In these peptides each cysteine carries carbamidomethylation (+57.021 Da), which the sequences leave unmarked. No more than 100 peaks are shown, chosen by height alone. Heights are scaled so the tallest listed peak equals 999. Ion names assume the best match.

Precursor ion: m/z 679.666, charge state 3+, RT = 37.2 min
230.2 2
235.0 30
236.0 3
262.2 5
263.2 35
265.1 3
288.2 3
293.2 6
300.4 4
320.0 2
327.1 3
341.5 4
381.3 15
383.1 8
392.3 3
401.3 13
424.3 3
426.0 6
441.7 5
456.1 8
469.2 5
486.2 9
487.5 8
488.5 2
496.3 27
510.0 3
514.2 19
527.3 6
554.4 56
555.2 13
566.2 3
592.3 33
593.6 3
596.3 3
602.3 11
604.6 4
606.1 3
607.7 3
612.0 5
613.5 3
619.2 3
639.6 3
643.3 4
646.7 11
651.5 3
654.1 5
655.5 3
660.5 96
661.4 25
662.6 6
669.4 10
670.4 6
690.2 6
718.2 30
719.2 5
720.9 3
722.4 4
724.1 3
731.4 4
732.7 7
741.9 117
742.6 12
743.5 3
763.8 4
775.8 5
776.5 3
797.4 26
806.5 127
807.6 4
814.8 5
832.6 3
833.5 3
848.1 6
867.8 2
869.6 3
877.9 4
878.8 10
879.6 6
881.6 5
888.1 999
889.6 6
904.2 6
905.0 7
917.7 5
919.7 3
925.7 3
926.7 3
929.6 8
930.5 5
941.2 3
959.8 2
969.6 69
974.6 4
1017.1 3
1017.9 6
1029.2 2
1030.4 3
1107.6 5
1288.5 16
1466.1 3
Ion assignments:
* 554.4 = y10++
* 660.5 = y12++ +PD
* 741.9 = y13++ +Y
* 806.5 = y14++ +E
* 888.1 = y15++ +Y
* 592.3 = y15+++
* 969.6 = y16++ +Y
* 263.2 = b2 +VY
* 235.0 = a2
Candidate: VYYEYPDTKFEDLVAGK
ID confidence: high
Mods: none
Formula: C96H137N19O30
Calculated mass: 2035.9779 Da
Backbone bonds with an ion: 6 of 16
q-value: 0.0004
Organism: Acetobacterium wieringae
Specificity: one end was not made by the enzyme
Order not fixed by the main ion series: P6-D7, T8-K17

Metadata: Organisms in this study: Acetobacterium wieringae and Anaerotignum neopropionicum DSM 3847. Recorded for this sample: strain: Acetobacterium wieringae strain JM + Anaerotignum neopropionicum DSM 3847; material: cell pellet; treatment: carbon monoxide with 20 mM acetate; medium: basal medium with 1 mM formate, 0.1 g/L yeast extract, 20 mM acetate, CO/N2/CO2 (50:30:20) headspace; time: day 15; extract: SDS lysate, in-gel trypsin digest; fraction: gel slice 2. The peptides result from digestion with trypsin. Acquired on LTQ Orbitrap with CID. The fragment scans are low resolution (about ±0.5 m/z).